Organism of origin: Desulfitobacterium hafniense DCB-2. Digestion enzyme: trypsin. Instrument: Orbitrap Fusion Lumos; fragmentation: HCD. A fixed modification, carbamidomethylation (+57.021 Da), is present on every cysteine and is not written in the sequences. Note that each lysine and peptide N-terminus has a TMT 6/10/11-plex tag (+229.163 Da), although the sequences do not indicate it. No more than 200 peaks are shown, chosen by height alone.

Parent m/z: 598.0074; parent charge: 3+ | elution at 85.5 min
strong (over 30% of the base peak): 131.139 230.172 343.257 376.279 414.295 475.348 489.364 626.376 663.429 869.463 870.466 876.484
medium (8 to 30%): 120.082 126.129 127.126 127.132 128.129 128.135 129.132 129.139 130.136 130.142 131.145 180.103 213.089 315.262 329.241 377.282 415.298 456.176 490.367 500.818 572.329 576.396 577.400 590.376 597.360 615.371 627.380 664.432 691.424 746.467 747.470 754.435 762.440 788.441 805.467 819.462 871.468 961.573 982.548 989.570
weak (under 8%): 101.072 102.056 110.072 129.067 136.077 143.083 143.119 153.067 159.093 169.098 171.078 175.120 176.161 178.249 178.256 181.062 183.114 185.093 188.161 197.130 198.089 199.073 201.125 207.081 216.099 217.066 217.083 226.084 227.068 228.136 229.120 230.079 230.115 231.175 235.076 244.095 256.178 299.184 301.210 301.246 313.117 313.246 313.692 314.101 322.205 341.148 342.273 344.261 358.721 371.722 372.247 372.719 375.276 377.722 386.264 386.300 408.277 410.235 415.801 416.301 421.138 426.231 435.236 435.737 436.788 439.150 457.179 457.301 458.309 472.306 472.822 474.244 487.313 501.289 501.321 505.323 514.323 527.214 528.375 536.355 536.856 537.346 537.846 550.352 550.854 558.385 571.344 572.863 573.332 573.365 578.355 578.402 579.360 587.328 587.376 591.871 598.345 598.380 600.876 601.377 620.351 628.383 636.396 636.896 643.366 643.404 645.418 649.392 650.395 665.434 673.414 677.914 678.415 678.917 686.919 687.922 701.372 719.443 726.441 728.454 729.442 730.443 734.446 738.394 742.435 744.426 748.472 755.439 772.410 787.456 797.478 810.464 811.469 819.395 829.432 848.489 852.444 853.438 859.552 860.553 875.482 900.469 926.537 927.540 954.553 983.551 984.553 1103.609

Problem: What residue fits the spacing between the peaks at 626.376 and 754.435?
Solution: Difference 128.059, in line with glutamine (Q) (residue mass 128.059).

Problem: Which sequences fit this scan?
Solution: IAPDQDLM[Oxidation]SSLK
ID confidence: confident, 99%
Next best: nothing close

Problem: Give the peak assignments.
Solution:
imm(Q): 101.072
tag reporter: 126.129
tag reporter: 127.126
tag reporter: 127.132
tag reporter: 128.129
tag reporter: 128.135
tag reporter: 129.132
tag reporter: 129.139
tag reporter: 130.136
tag reporter: 130.142
tag reporter: 131.139
tag reporter: 131.145
int. AP: 169.098
int. SL-H2O: 183.114
int. PD-CO: 185.093
int. SL: 201.125
int. M[Oxidation]S-CO: 207.081
int. PD: 213.089
int. DQ-CO: 216.099
int. M[Oxidation]S-H2O: 217.066
int. DL: 229.120
whole tag: 230.172
whole tag isotope: 231.175
int. M[Oxidation]S: 235.076
int. DQ: 244.095
a1: 315.262
int. PDQ: 341.148
b1: 343.257
b1 isotope: 344.261
y1: 376.279
y1 isotope: 377.282
a2: 386.300
b2: 414.295
b2 isotope: 415.298
b2 2nd isotope: 416.301
int. PDQD: 456.176
int. PDQD isotope: 457.179
y2: 489.364
y2 isotope: 490.367
y3-H2O: 558.385
y3: 576.396
y3 isotope: 577.400
y3 2nd isotope: 578.402
a4: 598.380
b4: 626.376
b4 isotope: 627.380
b4 2nd isotope: 628.383
y4-H2O: 645.418
y4: 663.429
y4 isotope: 664.432
y4 2nd isotope: 665.434
a5: 726.441
y5-CH4SO: 746.467
y5-CH4SO isotope: 747.470
y5-CH4SO 2nd isotope: 748.472
b5: 754.435
b5 isotope: 755.439
y5: 810.464
y5 isotope: 811.469
b6-NH3: 852.444
y6-CH4SO: 859.552
y6-CH4SO isotope: 860.553
b6: 869.463
b6 isotope: 870.466
b6 2nd isotope: 871.468
a7: 954.553
b7: 982.548
b7 isotope: 983.551
b7 2nd isotope: 984.553